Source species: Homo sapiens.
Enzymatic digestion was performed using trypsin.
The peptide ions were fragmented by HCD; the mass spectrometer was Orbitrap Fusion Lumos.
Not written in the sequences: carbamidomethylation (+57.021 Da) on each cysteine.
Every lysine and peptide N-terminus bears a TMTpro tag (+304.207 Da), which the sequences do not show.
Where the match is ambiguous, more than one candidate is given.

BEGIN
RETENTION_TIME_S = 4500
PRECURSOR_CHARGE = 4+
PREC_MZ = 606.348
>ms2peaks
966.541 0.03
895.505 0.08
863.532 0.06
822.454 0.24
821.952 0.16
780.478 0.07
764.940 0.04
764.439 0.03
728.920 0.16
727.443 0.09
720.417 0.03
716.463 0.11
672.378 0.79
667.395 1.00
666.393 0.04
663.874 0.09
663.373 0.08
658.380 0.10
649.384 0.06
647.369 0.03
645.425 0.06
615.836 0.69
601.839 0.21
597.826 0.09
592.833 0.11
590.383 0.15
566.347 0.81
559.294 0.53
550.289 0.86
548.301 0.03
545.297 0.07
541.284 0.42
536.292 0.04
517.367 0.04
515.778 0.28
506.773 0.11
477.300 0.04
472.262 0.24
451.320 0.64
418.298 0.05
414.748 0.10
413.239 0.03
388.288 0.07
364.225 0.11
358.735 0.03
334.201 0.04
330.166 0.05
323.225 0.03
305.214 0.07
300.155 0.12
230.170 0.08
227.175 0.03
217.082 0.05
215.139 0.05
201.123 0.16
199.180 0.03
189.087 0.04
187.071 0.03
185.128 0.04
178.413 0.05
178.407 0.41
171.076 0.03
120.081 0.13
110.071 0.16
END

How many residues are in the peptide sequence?
Number of residues: 17.

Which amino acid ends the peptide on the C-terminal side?
Lysine [K].

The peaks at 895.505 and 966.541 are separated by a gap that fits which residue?
It works out to 71.036, which fits alanine (A) (residue mass 71.037).

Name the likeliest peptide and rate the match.
ATIHTDSSLLLADITDK
Estimated confidence: very strong, 99%

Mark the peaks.
451.320: y1
566.347: y2
667.395: y3
334.201: y3²⁺
780.478: y4
895.505: y5
966.541: y6
477.300: b2
590.383: b3
727.443: b4
364.225: b4²⁺
414.748: b5²⁺
472.262: b6²⁺
515.778: b7²⁺
559.294: b8²⁺
615.836: b9²⁺
672.378: b10²⁺
728.920: b11²⁺
764.439: b12²⁺
821.952: b13²⁺
649.384: y3-H2O
506.773: b7-H2O²⁺
550.289: b8-H2O²⁺
663.373: b10-H2O²⁺
601.839: precursor-H2O⁴⁺
185.128: int. LA
187.071: int. AD
189.087: int. TD-CO
199.180: int. LL-CO
201.123: int. SL
215.139: int. TI
217.082: int. TD
227.175: int. LL
300.155: int. LAD
330.166: int. DIT
413.239: int. LLAD
110.071: immonium H
305.214: cleaved tag
663.874: b10-H2O²⁺+i
764.940: b12²⁺+i
822.454: b13²⁺+i